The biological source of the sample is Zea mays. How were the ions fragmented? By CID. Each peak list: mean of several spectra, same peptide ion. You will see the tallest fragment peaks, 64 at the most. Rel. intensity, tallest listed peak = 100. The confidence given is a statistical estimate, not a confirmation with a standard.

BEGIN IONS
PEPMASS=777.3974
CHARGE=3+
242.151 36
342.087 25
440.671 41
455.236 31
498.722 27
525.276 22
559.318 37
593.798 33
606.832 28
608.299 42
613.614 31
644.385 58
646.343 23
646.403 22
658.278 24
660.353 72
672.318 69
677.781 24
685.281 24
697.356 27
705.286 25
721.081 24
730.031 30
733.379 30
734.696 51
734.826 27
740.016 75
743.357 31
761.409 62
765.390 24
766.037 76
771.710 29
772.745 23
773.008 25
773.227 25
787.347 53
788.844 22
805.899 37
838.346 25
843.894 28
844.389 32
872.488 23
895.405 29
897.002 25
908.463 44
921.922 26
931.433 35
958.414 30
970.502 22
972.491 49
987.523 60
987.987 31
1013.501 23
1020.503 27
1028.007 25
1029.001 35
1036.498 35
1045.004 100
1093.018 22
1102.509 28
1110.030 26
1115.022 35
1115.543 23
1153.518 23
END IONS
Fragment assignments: 1045.00 -> y18²⁺ | 672.32 -> b11²⁺ | 987.52 -> y9 | 644.39 -> y6 | 787.35 -> b13²⁺ | 242.15 -> b2 | 931.43 -> y16²⁺ | 1036.50 -> y18-NH3²⁺ | 844.39 -> b14²⁺ isotope | 987.99 -> y17²⁺ | 771.71 -> precursor-NH3³⁺ | 843.89 -> b14²⁺ | 921.92 -> b16²⁺ | 1028.01 -> b18²⁺ | 872.49 -> y8 | 970.50 -> y9-NH3
Candidate peptides:
1. LQNIDHLHGWEDDIVGLVEK [strong, 90%]
PTMs: none | Elemental formula: C104H160N28O33 | Share of listed intensity explained: 30% | Backbone bonds with an ion: 9 of 19 | Residues the ladder does not order: L1-Q2, D5-E11, V15-G16, L17-V18, E19-K20